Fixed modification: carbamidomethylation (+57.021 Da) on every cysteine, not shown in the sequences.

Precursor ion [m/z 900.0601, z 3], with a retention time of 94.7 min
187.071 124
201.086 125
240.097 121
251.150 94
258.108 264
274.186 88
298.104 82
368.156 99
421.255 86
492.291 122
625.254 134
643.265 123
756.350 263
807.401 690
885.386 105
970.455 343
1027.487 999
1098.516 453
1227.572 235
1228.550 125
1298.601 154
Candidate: EQQQELEEEGEAAEAGYGEEAFVR, 99%
Theoretical neutral mass: 2697.1678 Da
Mass error: -3.5 ppm
Bond coverage: 13 of 23
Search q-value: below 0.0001
Species: Chlamydomonas reinhardtii
Residues whose order the peaks leave open: E1-Q2, Q3-E5, E8-A12, G18-E20, V23-R24
Fragment assignments: internal EG = 187.071; internal EA = 201.086; b2-H2O = 240.097; b2 = 258.108; y2 = 274.186; b3-H2O = 368.156; y3 = 421.255; y4 = 492.291; b5-H2O = 625.254; b5 = 643.265; b6 = 756.350; y7 = 807.401; b7 = 885.386; y8 = 970.455; y9 = 1027.487; y10 = 1098.516; y11 = 1227.572; y12 = 1298.601

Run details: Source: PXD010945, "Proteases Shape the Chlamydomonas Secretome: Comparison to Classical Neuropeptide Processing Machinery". Sample organism: Chlamydomonas reinhardtii. The peptides result from digestion with trypsin. Recorded on Orbitrap Fusion.